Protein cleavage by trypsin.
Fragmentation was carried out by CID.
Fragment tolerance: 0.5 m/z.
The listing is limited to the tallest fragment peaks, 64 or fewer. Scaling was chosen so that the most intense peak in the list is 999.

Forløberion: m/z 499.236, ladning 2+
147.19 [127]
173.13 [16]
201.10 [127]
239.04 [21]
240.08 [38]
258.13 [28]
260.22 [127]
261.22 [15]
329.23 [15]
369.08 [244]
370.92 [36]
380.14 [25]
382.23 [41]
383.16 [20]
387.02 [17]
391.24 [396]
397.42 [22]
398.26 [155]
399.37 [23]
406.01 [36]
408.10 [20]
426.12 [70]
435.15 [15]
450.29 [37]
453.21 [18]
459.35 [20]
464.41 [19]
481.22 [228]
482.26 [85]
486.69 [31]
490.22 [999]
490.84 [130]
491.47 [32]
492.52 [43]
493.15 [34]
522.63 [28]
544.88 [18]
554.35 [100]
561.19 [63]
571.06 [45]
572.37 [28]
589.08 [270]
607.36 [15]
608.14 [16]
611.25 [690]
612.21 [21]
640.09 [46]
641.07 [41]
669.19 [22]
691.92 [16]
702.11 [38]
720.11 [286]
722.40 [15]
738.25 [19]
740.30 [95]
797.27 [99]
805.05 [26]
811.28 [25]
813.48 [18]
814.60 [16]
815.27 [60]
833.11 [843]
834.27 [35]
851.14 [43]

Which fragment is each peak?
y1 +K 147.19
y2 +I 260.22
y3 +M 391.24
y4 +Y 554.35
y5 +G 611.25
y6 +E 740.30
y6(2+) 370.92
y7 +A 811.28
b3 +EGA 258.13
b3-H2O 240.08
b4-H2O 369.08
b5-H2O 426.12
b6-H2O 589.08
b7-H2O 720.11
prec-H2O(2+) 490.22
y5+i 612.21

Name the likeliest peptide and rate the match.
- EGAEGYMIK	0.99

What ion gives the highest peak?
The annotation at m/z 490.22 is prec-H2O(2+), which stands for the whole peptide after loss of water.